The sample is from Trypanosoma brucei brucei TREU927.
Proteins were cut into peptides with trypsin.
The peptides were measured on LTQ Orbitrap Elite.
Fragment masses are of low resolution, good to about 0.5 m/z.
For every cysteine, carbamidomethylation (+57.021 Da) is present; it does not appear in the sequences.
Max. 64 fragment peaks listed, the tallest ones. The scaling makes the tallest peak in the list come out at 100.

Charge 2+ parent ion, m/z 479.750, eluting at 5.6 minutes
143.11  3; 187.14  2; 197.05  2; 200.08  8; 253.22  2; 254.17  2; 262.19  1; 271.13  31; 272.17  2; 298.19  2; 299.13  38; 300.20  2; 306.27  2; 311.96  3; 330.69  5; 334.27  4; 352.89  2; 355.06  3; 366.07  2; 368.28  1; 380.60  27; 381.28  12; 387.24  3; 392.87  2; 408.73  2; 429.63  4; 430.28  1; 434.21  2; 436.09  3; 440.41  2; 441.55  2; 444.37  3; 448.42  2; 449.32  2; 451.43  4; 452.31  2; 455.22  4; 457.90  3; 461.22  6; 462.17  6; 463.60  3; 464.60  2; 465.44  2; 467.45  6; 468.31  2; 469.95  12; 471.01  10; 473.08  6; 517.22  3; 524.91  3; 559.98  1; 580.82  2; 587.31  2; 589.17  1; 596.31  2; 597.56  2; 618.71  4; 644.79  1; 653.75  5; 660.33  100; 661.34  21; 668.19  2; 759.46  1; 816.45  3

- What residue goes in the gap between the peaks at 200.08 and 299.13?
  Observed difference: 99.05. Matching residue: valine (V). Residue mass: 99.07.

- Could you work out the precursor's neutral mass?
  The neutral mass is 957.485 Da, from (m/z − 1.00728) × 2.

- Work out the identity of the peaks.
  y6+	660.33
y7++ +V	380.60
y8+ +G	816.45
b2+ +AA	143.11
b3+ +G	200.08
b4+ +V	299.13
a4+	271.13
y6+ 13C	661.34

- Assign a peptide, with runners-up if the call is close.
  {"AAGVPVDSSR": 0.99}

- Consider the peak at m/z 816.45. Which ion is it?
  The identity of the m/z 816.45 peak is y8+: the last 8 residues (GVPVDSSR), charge 1+.

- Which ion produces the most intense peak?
  The signal at m/z 660.33 corresponds to y6+, namely the last 6 residues (PVDSSR), charge 1+.

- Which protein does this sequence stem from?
  Large ribosomal subunit protein P2 (P51408), residues 28 to 37.